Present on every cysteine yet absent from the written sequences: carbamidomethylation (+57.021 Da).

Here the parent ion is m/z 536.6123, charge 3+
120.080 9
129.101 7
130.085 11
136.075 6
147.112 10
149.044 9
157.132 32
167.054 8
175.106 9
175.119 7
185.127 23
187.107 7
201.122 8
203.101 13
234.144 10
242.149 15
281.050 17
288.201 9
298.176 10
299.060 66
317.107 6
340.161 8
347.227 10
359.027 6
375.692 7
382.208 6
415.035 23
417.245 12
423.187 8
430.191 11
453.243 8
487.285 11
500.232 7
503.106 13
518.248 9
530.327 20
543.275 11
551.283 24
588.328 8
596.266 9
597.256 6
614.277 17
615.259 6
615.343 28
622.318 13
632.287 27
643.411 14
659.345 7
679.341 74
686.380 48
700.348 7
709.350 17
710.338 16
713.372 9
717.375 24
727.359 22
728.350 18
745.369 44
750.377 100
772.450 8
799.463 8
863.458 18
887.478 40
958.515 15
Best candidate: TTLSDNLLAGAGM(ox)ISK
Confidence: very high, 99%
Monoisotopic mass: 1606.8236 Da
Precursor error: -5.3 ppm
Taxon: Methanococcus maripaludis
Assignments: y1-18 at 129.101; y1-17 at 130.085; y1 at 147.112; internal-LA-28 at 157.132; a2 at 175.106; internal-LA at 185.127; internal-LS at 201.122; b2 at 203.101; y2 at 234.144; internal-LAG at 242.149; b3-18 at 298.176; internal-SDN at 317.107; y3 at 347.227; y8^2+ at 375.692; internal-LSDN at 430.191; y5-64 at 487.285; b5-18 at 500.232; b5 at 518.248; y5 at 551.283; b6-18 at 614.277; b6-17 at 615.259; y7-64 at 615.343; y6 at 622.318; b6 at 632.287; y7 at 679.341; y8-64 at 686.380; a7 at 717.375; b7-18 at 727.359; b7 at 745.369; y8 at 750.377; y9-64 at 799.463; y9 at 863.458

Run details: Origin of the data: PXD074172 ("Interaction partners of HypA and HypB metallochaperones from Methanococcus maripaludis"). Species of origin: Methanococcus maripaludis. The sample: material: Strep-Tactin affinity-purified protein complexes. The protease used was trypsin. Measurements were performed with Orbitrap Fusion Lumos as the instrument.